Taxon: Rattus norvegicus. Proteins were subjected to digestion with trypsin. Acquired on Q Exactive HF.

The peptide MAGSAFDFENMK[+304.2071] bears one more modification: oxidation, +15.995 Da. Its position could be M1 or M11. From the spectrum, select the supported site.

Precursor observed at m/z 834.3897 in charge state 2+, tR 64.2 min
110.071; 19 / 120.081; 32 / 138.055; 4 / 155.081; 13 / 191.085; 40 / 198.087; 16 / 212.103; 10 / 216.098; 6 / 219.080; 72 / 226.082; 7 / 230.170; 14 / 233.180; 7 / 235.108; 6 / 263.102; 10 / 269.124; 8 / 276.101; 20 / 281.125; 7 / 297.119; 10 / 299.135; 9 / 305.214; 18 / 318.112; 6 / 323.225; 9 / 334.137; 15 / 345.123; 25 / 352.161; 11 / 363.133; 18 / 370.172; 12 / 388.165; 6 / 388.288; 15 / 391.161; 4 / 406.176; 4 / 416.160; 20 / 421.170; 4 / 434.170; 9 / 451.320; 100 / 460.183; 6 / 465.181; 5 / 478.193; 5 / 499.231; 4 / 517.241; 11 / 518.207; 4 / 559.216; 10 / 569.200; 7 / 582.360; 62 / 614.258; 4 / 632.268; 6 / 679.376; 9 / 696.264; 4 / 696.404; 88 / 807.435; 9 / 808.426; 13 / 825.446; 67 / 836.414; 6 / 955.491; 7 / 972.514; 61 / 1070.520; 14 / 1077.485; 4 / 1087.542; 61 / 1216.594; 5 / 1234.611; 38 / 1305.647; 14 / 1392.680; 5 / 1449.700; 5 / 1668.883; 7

Fits M1, not M11: b(2) at 219.080, y(3) at 696.404 and y(4) at 825.446. The modification is assigned to M1: M[+15.9949]AGSAFDFENMK[+304.2071].

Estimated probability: 99%
Peak annotations: 451.320 y(1); 582.360 y(2); 696.404 y(3); 825.446 y(4); 972.514 y(5); 1087.542 y(6); 1234.611 y(7); 1305.647 y(8); 1392.680 y(9); 1449.700 y(10); 219.080 b(2); 276.101 b(3); 363.133 b(4); 434.170 b(5); 696.264 b(7); 679.376 y(3)-NH3; 807.435 y(4)-H2O; 808.426 y(4)-NH3; 955.491 y(5)-NH3; 1070.520 y(6)-NH3; 1216.594 y(7)-H2O; 155.081 b(2)-CH4SO; 212.103 b(3)-CH4SO; 299.135 b(4)-CH4SO; 345.123 b(4)-H2O; 370.172 b(5)-CH4SO; 416.160 b(5)-H2O; 517.241 b(6)-CH4SO; 632.268 b(7)-CH4SO; 191.085 a(2); 406.176 a(5); 198.087 internal AGS-H2O; 216.098 internal AGS; 235.108 internal FD-CO; 263.102 internal FD; 334.137 internal AFD; 391.161 internal FEN; 421.170 internal SAFD; 120.081 immonium F; 305.214 intact tag